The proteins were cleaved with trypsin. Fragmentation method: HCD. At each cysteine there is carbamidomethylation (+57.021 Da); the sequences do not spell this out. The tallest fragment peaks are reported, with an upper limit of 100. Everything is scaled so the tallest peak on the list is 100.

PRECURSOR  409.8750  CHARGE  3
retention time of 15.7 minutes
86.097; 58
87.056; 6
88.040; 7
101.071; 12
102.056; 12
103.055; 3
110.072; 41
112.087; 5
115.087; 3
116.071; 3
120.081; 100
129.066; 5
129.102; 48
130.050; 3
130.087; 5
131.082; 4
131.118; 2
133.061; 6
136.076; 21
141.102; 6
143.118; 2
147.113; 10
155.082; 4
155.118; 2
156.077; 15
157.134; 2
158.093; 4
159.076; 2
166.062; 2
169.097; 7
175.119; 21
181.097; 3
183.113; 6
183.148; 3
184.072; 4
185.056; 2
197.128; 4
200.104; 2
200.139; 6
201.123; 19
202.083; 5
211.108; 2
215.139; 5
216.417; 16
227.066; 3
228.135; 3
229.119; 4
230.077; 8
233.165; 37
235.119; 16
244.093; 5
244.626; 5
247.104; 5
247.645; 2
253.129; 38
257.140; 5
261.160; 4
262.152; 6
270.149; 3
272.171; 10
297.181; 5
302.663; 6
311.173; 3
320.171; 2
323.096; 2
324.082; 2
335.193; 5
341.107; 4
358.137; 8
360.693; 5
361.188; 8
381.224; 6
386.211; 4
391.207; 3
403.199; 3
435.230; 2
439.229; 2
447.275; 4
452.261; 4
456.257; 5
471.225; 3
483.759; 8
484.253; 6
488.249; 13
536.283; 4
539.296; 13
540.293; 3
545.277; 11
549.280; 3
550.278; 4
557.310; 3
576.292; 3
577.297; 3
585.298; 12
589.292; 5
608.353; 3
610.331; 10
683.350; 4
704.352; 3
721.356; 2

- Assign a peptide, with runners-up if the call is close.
  #1 FINDQASAKPH - 99%

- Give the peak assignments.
  156.077 (y1), 253.129 (y2), 381.224 (y3), 452.261 (y4), 539.296 (y5), 270.149 (y5 2+), 610.331 (y6), 261.160 (b2), 488.249 (b9 2+), 235.119 (y2-H2O), 435.230 (y4-NH3), 721.356 (y7-NH3), 360.693 (y7-H2O 2+), 361.188 (y7-NH3 2+), 233.165 (a2), 131.082 (internal AS-CO), 159.076 (internal AS), 200.104 (internal QA), 200.139 (internal AK), 202.083 (internal ND-CO), 228.135 (internal IN), 230.077 (internal ND), 244.093 (internal DQ), 358.137 (internal NDQ), 86.097 (imm L/I), 87.056 (imm N), 88.040 (imm D), 101.071 (imm Q), 110.072 (imm H), 120.081 (imm F)